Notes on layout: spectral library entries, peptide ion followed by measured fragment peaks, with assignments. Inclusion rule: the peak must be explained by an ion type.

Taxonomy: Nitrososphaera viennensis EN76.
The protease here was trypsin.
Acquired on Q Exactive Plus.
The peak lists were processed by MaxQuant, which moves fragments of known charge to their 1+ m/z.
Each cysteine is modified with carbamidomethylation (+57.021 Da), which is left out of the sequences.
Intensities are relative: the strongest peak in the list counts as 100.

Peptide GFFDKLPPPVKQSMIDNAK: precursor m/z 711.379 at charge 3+
147.113 16 y1
177.102 55 a2
195.113 6 internal-PP
205.097 26 b2
218.150 8 y2
244.129 11 internal-DK
332.192 24 y3
352.165 4 b3
422.275 6 internal-PPVK
447.221 14 y4
451.743 9 b8++
467.191 7 b4
504.283 11 internal-FDKL
517.769 9 y9++
519.328 15 internal-PPPVK
595.289 8 b5
690.364 24 b6-H2O
691.351 26 y6
704.370 4 y13-NH3++
708.371 68 b6
778.371 34 y7
805.421 31 b7
888.416 7 y8-H2O
889.415 20 y8-NH3
906.432 20 y8
1034.532 18 y9
1133.599 5 y10
1230.657 22 y11
1327.707 31 y12
1424.759 100 y13
Reliability: confident, 99%

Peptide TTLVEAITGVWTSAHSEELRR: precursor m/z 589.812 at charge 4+
173.092 4 internal-EA-CO
175.107 19 a2
175.120 9 y1
183.077 3 internal-EA-H2O
185.092 21 b2-H2O
185.165 30 internal-LV-CO
187.144 3 internal-TL-CO
201.087 9 internal-EA
201.123 11 internal-VE-CO
203.102 24 b2
213.160 17 internal-LV
215.139 10 internal-TL
229.118 15 internal-VE
243.133 2 internal-EL
258.145 2 internal-TGV
298.176 34 b3-H2O
300.154 11 internal-VEA
316.185 13 b3
342.203 4 internal-LVE
413.239 6 internal-LVEA
415.255 3 b4
444.301 3 y3
499.261 2 y8++
597.322 5 b6-H2O
615.338 3 b6
677.337 4 y11-H2O++
677.827 3 y11-NH3++
735.875 5 y12++
789.422 2 y6
871.454 13 y15++
962.487 3 y17-H2O++
1084.550 16 y9
1153.620 2 b11-H2O
1185.598 32 y10
1371.677 86 y11
1527.767 58 y13
1628.815 100 y14
1941.978 22 y17
Reliability: confident, 99%

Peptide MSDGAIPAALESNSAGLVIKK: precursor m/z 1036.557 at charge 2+
240.135 4 internal-PAA
242.150 2 internal-GAI
244.094 4 internal-DGA
275.209 2 y2
313.115 4 internal-ESN-H2O
331.125 9 internal-ESN
334.107 2 b3
388.292 1 y3
434.172 4 a5
444.159 5 b5-H2O
462.166 19 b5
547.254 5 a6
557.238 3 b6-H2O
575.250 6 b6
657.466 2 y6
805.976 1 y16++
1016.608 5 y10
1145.656 5 y11
1258.740 6 y12
1329.781 3 y13
1400.806 2 y14
1497.866 100 y15
Reliability: confident, 99%

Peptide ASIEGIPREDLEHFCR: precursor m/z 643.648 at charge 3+
159.077 9 b2
173.128 17 internal-SI-CO
175.119 10 y1
201.124 4 internal-SI
215.139 10 internal-IE-CO
243.135 3 internal-IE
254.149 19 b3-H2O
300.154 2 internal-IEG
310.142 3 y4++
335.149 1 y2
482.219 9 y3
619.279 7 y4
736.355 3 y11++
861.402 8 y6
929.451 8 y15++
1358.619 32 y10
1528.734 77 y12
1639.760 14 y13-H2O
1657.775 100 y13
1770.854 20 y14
Reliability: confident, 99%